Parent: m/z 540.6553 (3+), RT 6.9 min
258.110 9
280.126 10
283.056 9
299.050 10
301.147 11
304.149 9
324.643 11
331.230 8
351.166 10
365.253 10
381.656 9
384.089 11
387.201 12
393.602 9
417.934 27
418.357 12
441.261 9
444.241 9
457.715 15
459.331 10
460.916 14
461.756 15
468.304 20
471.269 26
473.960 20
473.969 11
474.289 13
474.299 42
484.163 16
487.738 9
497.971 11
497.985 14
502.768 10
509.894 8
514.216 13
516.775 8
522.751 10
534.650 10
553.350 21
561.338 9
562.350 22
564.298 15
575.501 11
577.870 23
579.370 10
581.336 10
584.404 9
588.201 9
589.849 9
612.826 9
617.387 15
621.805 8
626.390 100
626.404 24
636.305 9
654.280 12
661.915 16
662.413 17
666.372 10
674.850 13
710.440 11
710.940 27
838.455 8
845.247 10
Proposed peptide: EAPAPPKAEAKAKALK
Certainty: 90%
Mods: none; Molecular formula: C73H126N20O21; Monoisotopic mass: 1618.9406 Da; Error: +2.1 ppm; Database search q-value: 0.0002; From protein: Large ribosomal subunit protein uL23 (Rpl23a, P62751); Species: Mus musculus; Neutral mass: 1618.944 Da; Order not fixed by the main ion series: E1-A2, P6-E9, A10-A12, K13-K16
Peak identities: {"y12++": 626.390, "y11++": 577.870, "y14+++": 473.960, "y13++ isotope": 662.413, "y13++": 661.915, "y12-H2O++": 617.387, "y14++": 710.440, "prec-H2O+++": 534.650, "b4-H2O": 351.166, "y7++": 365.253, "y4": 459.331}

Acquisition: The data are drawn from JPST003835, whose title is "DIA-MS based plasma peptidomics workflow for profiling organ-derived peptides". The sample is from Mus musculus. Conditions of this sample: material: pancreas; extract: endogenous peptide extract. Digestion protocol: none (no protease). Data acquired on timsTOF HT.